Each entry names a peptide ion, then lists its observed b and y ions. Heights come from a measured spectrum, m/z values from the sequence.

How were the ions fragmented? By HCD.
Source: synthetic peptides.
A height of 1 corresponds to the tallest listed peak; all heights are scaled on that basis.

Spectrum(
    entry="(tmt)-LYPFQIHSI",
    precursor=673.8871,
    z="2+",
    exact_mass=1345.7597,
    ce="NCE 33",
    data=[(110.071,1.000,"imm(H)"),(219.134,0.040,"y2"),(343.254,0.150,"b1"),(356.193,0.590,"y3"),(469.277,0.060,"y4"),(506.318,0.510,"b2"),(564.824,0.480,"b7 2+"),(597.336,0.020,"y5"),(603.370,0.020,"b3"),(608.340,0.440,"b8 2+"),(750.439,0.240,"b4"),(841.457,0.040,"y7"),(878.497,0.830,"b5"),(991.581,0.780,"b6"),(1004.520,0.030,"y8")]
)

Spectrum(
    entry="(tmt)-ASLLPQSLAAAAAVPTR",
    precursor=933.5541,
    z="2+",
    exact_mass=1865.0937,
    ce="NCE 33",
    data=[(175.119,0.050,"y1"),(301.207,0.190,"b1"),(373.219,0.170,"y3"),(388.239,0.220,"b2"),(472.288,0.040,"y4"),(501.323,0.650,"b3"),(543.325,0.030,"y5"),(614.407,1.000,"b4"),(685.399,0.030,"y7"),(756.436,0.040,"y8"),(827.473,0.060,"y9"),(839.519,0.030,"b6"),(926.551,0.030,"b7"),(940.557,0.040,"y10"),(1027.589,0.040,"y11"),(1039.635,0.030,"b8"),(1110.672,0.020,"b9"),(1155.648,0.020,"y12"),(1181.709,0.020,"b10"),(1252.701,0.620,"y13"),(1323.783,0.010,"b12"),(1365.785,0.080,"y14"),(1478.869,0.020,"y15"),(1493.889,0.020,"b14"),(1565.901,0.030,"y16")]
)

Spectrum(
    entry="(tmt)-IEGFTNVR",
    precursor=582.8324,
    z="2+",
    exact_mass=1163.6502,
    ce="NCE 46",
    data=[(175.119,1.000,"y1"),(274.187,0.170,"y2"),(343.254,0.390,"b1"),(388.230,0.090,"y3"),(472.297,0.390,"b2"),(489.278,0.070,"y4"),(529.318,0.890,"b3"),(636.346,0.030,"y5"),(676.387,0.500,"b4"),(693.368,0.340,"y6"),(777.434,0.170,"b5"),(822.410,0.140,"y7"),(891.477,0.130,"b6")]
)

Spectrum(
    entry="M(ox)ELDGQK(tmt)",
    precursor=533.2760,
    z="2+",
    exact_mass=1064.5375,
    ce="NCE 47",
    data=[(277.085,0.470,"b2"),(376.276,1.000,"y1"),(390.169,0.210,"b3"),(504.334,0.200,"y2"),(561.356,0.960,"y3"),(676.383,0.620,"y4"),(789.467,0.170,"y5")]
)

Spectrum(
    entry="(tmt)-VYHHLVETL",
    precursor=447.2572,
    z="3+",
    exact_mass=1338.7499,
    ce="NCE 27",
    data=[(132.102,0.430,"y1"),(233.150,0.200,"y2"),(315.184,0.020,"b3 2+"),(329.239,0.020,"b1"),(383.714,0.930,"b4 2+"),(440.256,1.000,"b5 2+"),(489.790,0.650,"b6 2+"),(492.302,0.050,"b2"),(554.311,0.980,"b7 2+"),(604.835,0.250,"b8 2+"),(629.361,0.310,"b3"),(766.420,0.070,"b4"),(879.504,0.020,"b5")]
)

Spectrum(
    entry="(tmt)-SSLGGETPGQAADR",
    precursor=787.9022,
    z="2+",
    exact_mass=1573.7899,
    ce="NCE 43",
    data=[(175.119,1.000,"y1"),(290.146,0.070,"y2"),(317.202,0.350,"b1"),(361.183,0.080,"y3"),(404.234,0.470,"b2"),(432.220,0.090,"y4"),(517.318,0.190,"b3"),(560.279,0.040,"y5"),(574.340,0.220,"b4"),(617.300,0.040,"y6"),(631.361,0.200,"b5"),(714.353,0.340,"y7"),(760.404,0.520,"b6"),(815.401,0.170,"y8"),(861.452,0.280,"b7"),(1001.465,0.040,"y10"),(1015.526,0.060,"b9"),(1058.486,0.160,"y11"),(1171.570,0.060,"y12"),(1258.602,0.060,"y13")]
)

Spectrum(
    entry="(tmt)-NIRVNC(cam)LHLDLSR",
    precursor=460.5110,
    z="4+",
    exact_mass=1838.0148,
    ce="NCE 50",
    data=[(175.119,1.000,"y1"),(262.151,0.200,"y2"),(307.203,0.640,"b3 2+"),(344.213,0.700,"b1"),(356.737,0.060,"b4 2+"),(375.235,0.670,"y3"),(413.758,0.550,"b5 2+"),(457.297,0.420,"b2"),(490.262,0.390,"y4"),(493.774,0.150,"b6 2+"),(603.346,0.230,"y5"),(740.405,0.120,"y6"),(826.510,0.110,"b5"),(986.540,0.050,"b6")]
)

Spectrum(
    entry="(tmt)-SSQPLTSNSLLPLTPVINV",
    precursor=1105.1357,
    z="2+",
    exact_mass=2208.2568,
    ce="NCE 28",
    data=[(232.129,0.040,"y2"),(345.213,0.100,"y3"),(404.234,0.010,"b2"),(532.293,0.130,"b3"),(541.334,0.660,"y5"),(642.382,0.150,"y6"),(742.430,0.070,"b5"),(843.477,0.070,"b6"),(852.519,0.520,"y8"),(930.509,0.030,"b7"),(965.603,0.060,"y9"),(1044.552,0.030,"b8"),(1131.584,0.050,"b9"),(1244.668,0.250,"b10"),(1357.752,1.000,"b11"),(1567.889,0.080,"b13"),(1668.937,0.130,"b14")]
)

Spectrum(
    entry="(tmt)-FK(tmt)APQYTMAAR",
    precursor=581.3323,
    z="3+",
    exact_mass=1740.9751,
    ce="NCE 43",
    data=[(175.119,1.000,"y1"),(246.156,0.070,"y2"),(317.193,0.100,"y3"),(367.752,0.420,"b2 2+"),(377.239,0.270,"b1"),(403.270,0.520,"b3 2+"),(448.234,0.140,"y4"),(515.826,0.720,"b5 2+"),(549.281,0.150,"y5"),(597.358,0.380,"b6 2+"),(647.882,0.440,"b7 2+"),(683.379,0.120,"y10 2+"),(712.345,0.200,"y6"),(713.402,0.090,"b8 2+"),(734.497,0.080,"b2"),(748.920,0.050,"b9 2+"),(784.439,0.080,"b10 2+"),(805.534,0.040,"b3"),(840.403,0.080,"y7"),(937.456,0.400,"y8"),(1008.493,0.160,"y9")]
)

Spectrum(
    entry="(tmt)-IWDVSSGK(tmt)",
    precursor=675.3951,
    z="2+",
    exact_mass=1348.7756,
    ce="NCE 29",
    data=[(343.254,0.780,"b1"),(376.276,0.070,"y1"),(433.297,0.110,"y2"),(520.329,0.140,"y3"),(529.334,0.220,"b2"),(607.361,0.420,"y4"),(644.361,1.000,"b3"),(706.430,0.980,"y5"),(743.429,0.260,"b4"),(821.457,0.290,"y6"),(830.461,0.090,"b5"),(917.493,0.060,"b6"),(1007.536,0.790,"y7")]
)

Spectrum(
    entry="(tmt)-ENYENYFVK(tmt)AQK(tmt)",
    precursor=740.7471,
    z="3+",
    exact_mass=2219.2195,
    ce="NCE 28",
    data=[(359.213,0.677,"b1"),(376.276,0.871,"y1"),(466.818,0.452,"y4 2+"),(473.256,0.419,"b2"),(504.334,0.516,"y2"),(516.352,0.194,"y5 2+"),(575.371,1.000,"y3"),(589.887,0.355,"y6 2+"),(636.319,0.290,"b3"),(671.418,0.194,"y7 2+"),(728.440,0.452,"y8 2+"),(765.362,0.548,"b4"),(792.961,0.290,"y9 2+"),(823.435,0.581,"b9 2+"),(858.953,0.258,"b10 2+"),(874.493,0.258,"y10 2+"),(879.405,0.871,"b5"),(922.983,0.387,"b11 2+"),(931.514,0.452,"y11 2+"),(1042.468,0.581,"b6"),(1178.766,0.226,"y6"),(1189.536,0.516,"b7"),(1288.605,0.323,"b8"),(1341.829,0.129,"y7")]
)

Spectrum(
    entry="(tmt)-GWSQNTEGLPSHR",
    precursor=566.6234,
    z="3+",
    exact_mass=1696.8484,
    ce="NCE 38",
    data=[(175.119,0.250,"y1"),(248.635,0.220,"y4 2+"),(287.192,0.070,"b1"),(312.178,0.060,"y2"),(399.210,0.120,"y3"),(473.271,0.240,"b2"),(496.263,1.000,"y4"),(560.303,0.300,"b3"),(609.347,0.070,"y5"),(666.368,0.570,"y6"),(688.362,0.370,"b4"),(795.411,0.210,"y7"),(802.405,0.180,"b5"),(896.458,0.110,"y8"),(903.452,0.030,"b6"),(1010.501,0.040,"y9"),(1032.495,0.030,"b7"),(1089.516,0.100,"b8")]
)

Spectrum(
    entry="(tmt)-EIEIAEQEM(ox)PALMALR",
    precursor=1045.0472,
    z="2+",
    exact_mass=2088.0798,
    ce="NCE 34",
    data=[(175.119,0.300,"y1"),(288.203,0.060,"y2"),(359.213,0.530,"b1"),(472.297,0.370,"b2"),(490.281,0.080,"y4"),(601.339,1.000,"b3"),(603.365,0.070,"y5"),(714.424,0.550,"b4"),(771.455,0.290,"y7"),(785.461,0.410,"b5"),(914.503,0.390,"b6"),(918.490,0.110,"y8"),(1042.562,0.150,"b7"),(1171.604,0.320,"b8"),(1175.591,0.080,"y10"),(1304.634,0.090,"y11"),(1318.640,0.090,"b9"),(1375.671,0.090,"y12")]
)

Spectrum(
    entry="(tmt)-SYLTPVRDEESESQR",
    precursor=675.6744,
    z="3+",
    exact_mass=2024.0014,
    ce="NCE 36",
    data=[(175.119,1.000,"y1"),(303.178,0.040,"y2"),(317.202,0.180,"b1"),(390.210,0.520,"y3"),(480.266,0.340,"b2"),(519.252,0.040,"y4"),(523.813,0.200,"b7 2+"),(568.252,0.080,"y9 2+"),(581.327,0.370,"b8 2+"),(593.350,0.570,"b3"),(606.284,0.420,"y5"),(645.848,0.220,"b9 2+"),(666.313,0.230,"y11 2+"),(694.397,0.760,"b4"),(710.370,0.440,"b10 2+"),(716.837,0.040,"y12 2+"),(735.327,0.270,"y6"),(753.885,0.310,"b11 2+"),(773.379,0.180,"y13 2+"),(818.407,0.850,"b12 2+"),(854.910,0.320,"y14 2+"),(861.923,0.290,"b13 2+"),(864.369,0.310,"y7"),(890.518,0.090,"b6"),(925.952,0.430,"b14 2+"),(979.396,0.400,"y8")]
)